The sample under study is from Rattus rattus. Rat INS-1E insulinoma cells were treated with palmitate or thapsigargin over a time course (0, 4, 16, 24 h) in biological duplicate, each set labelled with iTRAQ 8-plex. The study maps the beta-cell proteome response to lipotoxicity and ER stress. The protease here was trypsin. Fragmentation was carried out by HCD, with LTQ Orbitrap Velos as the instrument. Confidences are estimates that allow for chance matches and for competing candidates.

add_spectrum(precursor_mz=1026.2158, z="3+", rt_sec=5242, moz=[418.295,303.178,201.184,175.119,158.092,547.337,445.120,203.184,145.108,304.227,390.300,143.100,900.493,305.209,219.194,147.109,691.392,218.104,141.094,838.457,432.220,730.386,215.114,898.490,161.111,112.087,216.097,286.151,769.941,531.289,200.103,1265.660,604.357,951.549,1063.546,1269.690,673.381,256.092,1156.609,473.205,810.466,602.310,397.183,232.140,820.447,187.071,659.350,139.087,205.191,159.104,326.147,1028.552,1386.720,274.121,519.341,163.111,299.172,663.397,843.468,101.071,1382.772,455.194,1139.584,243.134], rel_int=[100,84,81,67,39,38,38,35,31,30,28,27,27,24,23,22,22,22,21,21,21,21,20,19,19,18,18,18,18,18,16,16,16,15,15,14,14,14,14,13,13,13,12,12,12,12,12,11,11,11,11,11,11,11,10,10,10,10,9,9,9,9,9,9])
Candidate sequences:
* [iTRAQ8plex]-LEGSFLGGSEAGERLLQQGLAQVEAGR, confident
PTMs: an iTRAQ 8-plex tag on the N-terminus
Molecular formula: C125[13C]7H218N39[15N]O44
Mass error: -0.0 ppm
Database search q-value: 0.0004
Protein match: Neurosecretory protein VGF (Vgf, P20156)
Residues: 285-311
Residues the ladder does not order: G7-E10, A11-E13
Matched peaks: b1 418.295; y3 303.178; y1 175.119; y1-17 158.092; b2 547.337; a1 390.300; y9 900.493; tag ion 305.209; b4 691.392; b5 838.457; y4 432.220; y7 730.386; y2-17 215.114; y17(2+) 898.490; imm. R-17 112.087; y3-17 286.151; y14(2+) 769.941; y5 531.289; internal AQ 200.103; y25(2+) 1265.660; b3 604.357; b6 951.549; y21(2+) 1063.546; y12 1269.690; b4-18 673.381; y11 1156.609; a5 810.466; y2 232.140; b5-18 820.447; internal EG 187.071; y6 659.350; y10 1028.552; a2 519.341; internal QGL 299.172; a4 663.397; y8 843.468; imm. Q 101.071; y13 1382.772; y11-17 1139.584